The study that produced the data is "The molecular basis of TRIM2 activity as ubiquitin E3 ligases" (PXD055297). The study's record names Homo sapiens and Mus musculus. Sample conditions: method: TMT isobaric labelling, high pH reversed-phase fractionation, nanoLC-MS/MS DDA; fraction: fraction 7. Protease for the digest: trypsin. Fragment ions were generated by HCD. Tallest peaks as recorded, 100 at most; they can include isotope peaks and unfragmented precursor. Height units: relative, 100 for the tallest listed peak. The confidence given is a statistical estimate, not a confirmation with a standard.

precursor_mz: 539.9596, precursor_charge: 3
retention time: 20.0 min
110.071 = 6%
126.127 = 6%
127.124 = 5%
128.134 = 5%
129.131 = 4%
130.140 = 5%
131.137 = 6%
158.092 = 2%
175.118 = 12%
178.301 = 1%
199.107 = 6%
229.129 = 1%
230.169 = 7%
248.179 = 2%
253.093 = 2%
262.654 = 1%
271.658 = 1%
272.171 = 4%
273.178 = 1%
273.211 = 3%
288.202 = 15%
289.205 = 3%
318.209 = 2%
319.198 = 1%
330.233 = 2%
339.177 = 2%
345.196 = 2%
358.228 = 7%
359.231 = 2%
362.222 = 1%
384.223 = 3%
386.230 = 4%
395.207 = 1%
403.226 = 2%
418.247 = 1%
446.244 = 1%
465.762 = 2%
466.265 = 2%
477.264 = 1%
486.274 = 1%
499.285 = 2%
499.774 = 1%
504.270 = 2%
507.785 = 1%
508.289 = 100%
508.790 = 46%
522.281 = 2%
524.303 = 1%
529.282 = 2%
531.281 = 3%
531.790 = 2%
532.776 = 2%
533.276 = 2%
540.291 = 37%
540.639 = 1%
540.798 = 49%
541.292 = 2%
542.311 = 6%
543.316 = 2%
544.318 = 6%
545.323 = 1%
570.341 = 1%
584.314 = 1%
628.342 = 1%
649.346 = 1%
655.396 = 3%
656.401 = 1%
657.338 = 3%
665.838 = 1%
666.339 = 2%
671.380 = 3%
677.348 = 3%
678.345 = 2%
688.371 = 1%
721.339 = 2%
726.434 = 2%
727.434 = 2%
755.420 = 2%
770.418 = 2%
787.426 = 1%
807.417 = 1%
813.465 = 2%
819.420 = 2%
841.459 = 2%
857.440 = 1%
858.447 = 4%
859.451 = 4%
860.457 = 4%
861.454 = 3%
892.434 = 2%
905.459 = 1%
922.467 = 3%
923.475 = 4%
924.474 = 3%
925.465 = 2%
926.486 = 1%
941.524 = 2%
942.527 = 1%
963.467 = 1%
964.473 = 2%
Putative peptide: [+229.1629]-QPSIASQHHDIR
Confidence: near certain, 99%
Competing matches: none
Mods: a TMT 6/10/11-plex tag on the N-terminus; Calculated mass: 1616.8586 Da; Share of listed intensity explained: 26%; Backbone bonds with an ion: 9 of 11; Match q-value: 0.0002; Precursor neutral mass: 1616.857 Da
Interpreted peaks: 110.07 H immonium, 126.13 reporter ion, 127.12 reporter ion, 128.13 reporter ion, 129.13 reporter ion, 130.14 reporter ion, 131.14 reporter ion, 158.09 y1-NH3, 175.12 y1, 230.17 tag ion, 288.20 y2, 289.21 y2 isotope, 330.23 a1, 339.18 y5^2, 358.23 b1, 359.23 b1 isotope, 403.23 y3, 522.28 y4-H2O, 524.30 b3-H2O, 531.28 b8-NH3^2, 542.31 b3, 543.32 b3 isotope, 655.40 b4, 656.40 b4 isotope, 665.84 b10^2, 677.35 y5, 678.35 y5 isotope, 726.43 b5, 727.43 b5 isotope, 813.47 b6, 892.43 y7, 941.52 b7, 942.53 b7 isotope, 963.47 y8